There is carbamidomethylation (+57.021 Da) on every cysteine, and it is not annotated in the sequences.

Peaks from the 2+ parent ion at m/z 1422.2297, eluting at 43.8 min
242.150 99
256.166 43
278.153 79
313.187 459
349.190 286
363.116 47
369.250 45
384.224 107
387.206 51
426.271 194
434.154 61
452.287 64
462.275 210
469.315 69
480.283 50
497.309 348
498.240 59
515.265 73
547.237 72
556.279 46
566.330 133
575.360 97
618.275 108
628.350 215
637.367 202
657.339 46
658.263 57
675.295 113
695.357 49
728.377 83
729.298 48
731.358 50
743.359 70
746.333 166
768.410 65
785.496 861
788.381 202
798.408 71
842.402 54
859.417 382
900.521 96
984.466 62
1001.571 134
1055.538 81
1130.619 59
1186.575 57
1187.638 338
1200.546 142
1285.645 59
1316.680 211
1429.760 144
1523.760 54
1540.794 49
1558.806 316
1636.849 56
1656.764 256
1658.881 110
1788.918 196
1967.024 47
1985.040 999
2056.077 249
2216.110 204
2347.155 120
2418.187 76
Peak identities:
  278.15 y2+ +MK
  349.19 y3+ +A
  462.28 y4+ +I
  575.36 y5+ +L
  785.50 y7+ +PL
  900.52 y8+ +D
  1001.57 y9+ +T
  1130.62 y10+ +E
  1187.64 y11+ +G
  1316.68 y12+ +E
  1429.76 y13+ +L
  1558.81 y14+ +E
  1788.92 y16+ +MV
  1985.04 y18+ +PV
  2056.08 y19+ +A
  2216.11 y20+ +C
  2347.16 y21+ +M
  2418.19 y22+ +A
  313.19 b3+ +ALQ
  426.27 b4+ +I
  497.31 b5+ +A
  628.35 b6+ +M
  788.38 b7+ +C
  859.42 b8+ +A
  1055.54 b10+ +PV
  1186.58 b11+ +M
  1285.65 b12+ +V
  1540.79 y14-H2O+
  1967.02 y18-H2O+
  480.28 b5-NH3+
  469.32 a5+
  242.15 int(LQ)
  363.12 int(AMC)
  434.15 int(AMCA)
  556.28 int(PVMVE)
Call: ALQIAMCAPVMVELEGETDPLLIAMK (confident)
Modifications: only the fixed ones | Calculated monoisotopic mass: 2842.4353 Da | Error: +3.4 ppm | Matched intensity: 74% | Backbone bonds with an ion: 20 of 25 | Protein: DNA-directed RNA polymerases I, II, and III subunit RPABC2 (POLR2F, P61218) | Taxon: Homo sapiens | Residues whose order the peaks leave open: A1-Q3, P9-V10, P20-L21, M25-K26

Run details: The specimen is from Homo sapiens. Conditions of this sample: strain: HEK293T; material: cells; treatment: MAGED2 wild type bait; genotype: MAGED2 wild type. The protease used was trypsin. These are HCD spectra.